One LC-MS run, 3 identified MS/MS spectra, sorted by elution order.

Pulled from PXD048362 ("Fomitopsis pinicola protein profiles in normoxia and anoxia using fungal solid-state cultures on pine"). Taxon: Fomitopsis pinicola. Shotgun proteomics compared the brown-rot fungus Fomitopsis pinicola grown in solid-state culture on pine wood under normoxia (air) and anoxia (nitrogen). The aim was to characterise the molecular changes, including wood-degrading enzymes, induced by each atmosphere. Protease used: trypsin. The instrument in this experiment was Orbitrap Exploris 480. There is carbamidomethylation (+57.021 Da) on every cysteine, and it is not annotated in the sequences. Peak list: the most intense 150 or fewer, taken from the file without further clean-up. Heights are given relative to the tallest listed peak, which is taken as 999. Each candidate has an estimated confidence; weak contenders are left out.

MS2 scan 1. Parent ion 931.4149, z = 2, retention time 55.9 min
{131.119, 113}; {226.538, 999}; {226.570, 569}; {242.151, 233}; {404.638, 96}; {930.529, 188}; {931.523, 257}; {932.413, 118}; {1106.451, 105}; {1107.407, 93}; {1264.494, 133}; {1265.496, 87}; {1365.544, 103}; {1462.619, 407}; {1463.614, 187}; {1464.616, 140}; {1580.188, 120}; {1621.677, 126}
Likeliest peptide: IQSAPTGTYSGFMDCAR
Certainty: 90%
Explained intensity: 34% | Bonds covered: 5 of 16
Fragment annotation:
mz,ion
1106.451,y9
1264.494,y11
1365.544,y12
1462.619,y13
242.151,b2
1265.496,y11 iso1
1463.614,y13 iso1
1464.616,y13 iso2

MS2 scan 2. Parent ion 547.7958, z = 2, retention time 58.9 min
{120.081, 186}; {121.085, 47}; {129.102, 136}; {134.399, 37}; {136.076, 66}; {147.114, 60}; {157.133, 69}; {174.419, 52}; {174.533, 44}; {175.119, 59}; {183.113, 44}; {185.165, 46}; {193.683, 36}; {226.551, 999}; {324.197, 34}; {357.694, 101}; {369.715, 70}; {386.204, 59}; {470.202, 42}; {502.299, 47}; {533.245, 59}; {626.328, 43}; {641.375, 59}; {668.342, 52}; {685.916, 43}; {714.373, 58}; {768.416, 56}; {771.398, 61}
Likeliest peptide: [-17.0265]-QVLGPDGANIK
Certainty: 90%
Explained intensity: 23% | Bonds covered: 4 of 10
Fragment annotation:
mz,ion
147.114,y1
502.299,y5
714.373,y7
357.694,y7^2
771.398,y8
386.204,y8^2
324.197,b3
129.102,y1-H2O
183.113,a2

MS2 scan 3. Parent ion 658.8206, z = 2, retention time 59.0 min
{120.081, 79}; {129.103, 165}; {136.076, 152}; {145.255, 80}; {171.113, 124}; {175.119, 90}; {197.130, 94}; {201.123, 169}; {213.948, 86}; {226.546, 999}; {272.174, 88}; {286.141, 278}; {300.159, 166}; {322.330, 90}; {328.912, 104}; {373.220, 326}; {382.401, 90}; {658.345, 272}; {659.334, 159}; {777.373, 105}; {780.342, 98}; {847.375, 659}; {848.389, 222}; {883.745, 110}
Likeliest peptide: VADLAPMMDPTR
Certainty: 90%
Explained intensity: 31% | Bonds covered: 5 of 11
Fragment annotation:
mz,ion
175.119,y1
373.220,y3
847.375,y7
171.113,b2
286.141,b3